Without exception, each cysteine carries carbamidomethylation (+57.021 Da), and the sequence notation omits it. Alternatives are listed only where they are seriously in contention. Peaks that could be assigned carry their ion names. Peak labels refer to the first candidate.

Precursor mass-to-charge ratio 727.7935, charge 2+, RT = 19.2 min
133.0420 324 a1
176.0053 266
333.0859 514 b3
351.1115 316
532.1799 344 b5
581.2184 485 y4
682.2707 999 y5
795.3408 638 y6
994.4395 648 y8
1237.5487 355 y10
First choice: CGDQAQLTCCNK
Match probability: 99%
PTMs: only the fixed ones
Formula: C54H91N19O22S3
Calculated mass: 1453.5748 Da
Precursor mass error: -1.6 ppm
Cleavages seen: 7 of 11
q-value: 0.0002
Precursor neutral mass: 1453.572 Da
Residues whose order the peaks leave open: C1-G2, C9-K12

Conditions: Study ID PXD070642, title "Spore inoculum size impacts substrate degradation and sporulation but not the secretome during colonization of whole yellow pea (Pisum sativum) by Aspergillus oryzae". Organisms in this study: Lathyrus oleraceus and Aspergillus oryzae RIB40. Digestion: trypsin. MS instrument: Orbitrap Exploris 480.